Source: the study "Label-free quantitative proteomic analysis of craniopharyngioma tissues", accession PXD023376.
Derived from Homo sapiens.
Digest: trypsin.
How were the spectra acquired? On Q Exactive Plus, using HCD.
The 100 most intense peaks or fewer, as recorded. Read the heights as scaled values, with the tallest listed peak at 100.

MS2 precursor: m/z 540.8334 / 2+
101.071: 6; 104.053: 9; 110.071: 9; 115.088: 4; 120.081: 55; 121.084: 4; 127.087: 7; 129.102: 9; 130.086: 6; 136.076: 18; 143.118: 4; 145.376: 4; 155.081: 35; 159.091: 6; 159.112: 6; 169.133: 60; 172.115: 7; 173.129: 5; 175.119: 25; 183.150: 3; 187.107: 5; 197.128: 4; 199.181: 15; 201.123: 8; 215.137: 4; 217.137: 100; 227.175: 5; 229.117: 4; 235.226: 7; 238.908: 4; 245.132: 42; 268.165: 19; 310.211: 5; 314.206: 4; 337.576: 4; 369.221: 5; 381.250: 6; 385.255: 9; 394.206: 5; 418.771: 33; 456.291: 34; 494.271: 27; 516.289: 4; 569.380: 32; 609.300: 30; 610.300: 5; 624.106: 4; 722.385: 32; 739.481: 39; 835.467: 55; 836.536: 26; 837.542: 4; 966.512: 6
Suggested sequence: MLPGLLAPLR (confidence 99%)
Bond coverage: 6 of 9 | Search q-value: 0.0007 | Protein: Collagen alpha-3(VI) chain (COL6A3, P12111) | Observed mass: 1079.652 Da | Peptide ends: one end was not made by the enzyme
Assignments: imm(M) = 104.053, int PG-CO = 127.087, int PG = 155.081, y1 = 175.119, int LL-CO = 199.181, a2 = 217.137, int LL = 227.175, b2 = 245.132, int LPG = 268.165, int LPGL = 381.250, y3 = 385.255, y8++ = 418.771, y4 = 456.291, y5 = 569.380, y7 = 739.481, y8 = 836.536, y8 isotope = 837.542